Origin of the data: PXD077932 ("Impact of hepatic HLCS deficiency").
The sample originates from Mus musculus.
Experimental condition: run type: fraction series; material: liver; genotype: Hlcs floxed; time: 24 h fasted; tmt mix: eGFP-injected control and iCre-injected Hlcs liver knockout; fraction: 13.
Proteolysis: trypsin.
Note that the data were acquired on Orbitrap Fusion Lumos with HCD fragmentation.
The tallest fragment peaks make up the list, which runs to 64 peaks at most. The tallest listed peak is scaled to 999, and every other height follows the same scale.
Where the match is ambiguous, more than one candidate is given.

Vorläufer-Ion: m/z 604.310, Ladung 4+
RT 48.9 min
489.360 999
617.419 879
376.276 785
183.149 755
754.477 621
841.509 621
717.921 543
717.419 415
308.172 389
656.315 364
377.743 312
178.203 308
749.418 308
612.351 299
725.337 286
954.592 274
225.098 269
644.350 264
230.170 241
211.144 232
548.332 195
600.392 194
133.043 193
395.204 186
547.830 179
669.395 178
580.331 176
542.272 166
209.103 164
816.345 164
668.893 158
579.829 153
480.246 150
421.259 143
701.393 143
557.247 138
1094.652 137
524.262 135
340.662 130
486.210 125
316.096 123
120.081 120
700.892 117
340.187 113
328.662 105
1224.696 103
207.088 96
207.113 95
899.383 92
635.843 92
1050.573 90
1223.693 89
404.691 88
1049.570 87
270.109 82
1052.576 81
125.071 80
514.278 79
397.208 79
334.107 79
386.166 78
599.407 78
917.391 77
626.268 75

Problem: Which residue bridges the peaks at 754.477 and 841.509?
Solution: The distance between the peaks is 87.032, which fits the residue mass of serine (S), 87.032.

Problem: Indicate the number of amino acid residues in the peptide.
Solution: 19 residues.

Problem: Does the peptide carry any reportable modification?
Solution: Yes, this peptide has carbamidomethylation on C7, oxidation on M13 and a TMT 6/10/11-plex tag on K19.

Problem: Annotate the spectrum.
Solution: 376.276: y1 +K(tmt), 489.360: y2 +L, 617.419: y3 +Q, 754.477: y4 +H, 377.743: y4++, 841.509: y5 +S, 421.259: y5++, 954.592: y6 +L, 579.829: y8++ +GM(ox), 644.350: y9++ +E, 700.892: y10++ +I, 749.418: y11++ +P, 308.172: b3 +VAH, 395.204: b4 +S, 542.272: b5 +F, 656.315: b6 +N, 328.662: b6++, 816.345: b7 +C(cam), 917.391: b8 +T, 599.407: y3-H2O, 600.392: y3-NH3, 1094.652: y8-CH4SO, 547.830: y8-CH4SO++, 1223.693: y9-CH4SO, 612.351: y9-CH4SO++, 635.843: y9-NH3++, 668.893: y10-CH4SO++, 717.419: y11-CH4SO++, 524.262: b5-H2O, 899.383: b8-H2O, 514.278: a5, 183.149: int(PI-CO), 207.088: int(HS-H2O), 209.103: int(AH), 211.144: int(PI), 225.098: int(HS), 316.096: int(EGM(ox)-H2O), 334.107: int(EGM(ox)), 340.187: int(PIE), 397.208: int(PIEG), 486.210: int(HSFN), 120.081: Imm-F, 133.043: Imm-C(cam), 230.170: intact tag, 548.332: y8-CH4SO++ iso1, 580.331: y8++ iso1, 669.395: y10-CH4SO++ iso1, 701.393: y10++ iso1, 717.921: y11-CH4SO++ iso1, 1224.696: y9-CH4SO iso1

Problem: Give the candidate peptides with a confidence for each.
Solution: VAHSFNC(cam)TPIEGM(ox)LSHQLK(tmt)
ID confidence: 99%

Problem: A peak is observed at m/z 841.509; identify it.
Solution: Assignment for m/z 841.509: y5, i.e. the last 5 residues (SHQLK), charge 1+.

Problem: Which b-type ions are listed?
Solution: b3, b4, b5, b6, b7 and b8.

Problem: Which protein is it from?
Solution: Proliferation-associated protein 2G4 (Pa2g4, P50580), residues 173 to 191.

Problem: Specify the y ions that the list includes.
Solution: y1, y2, y3, y4, y5, y6, y8, y9, y10 and y11.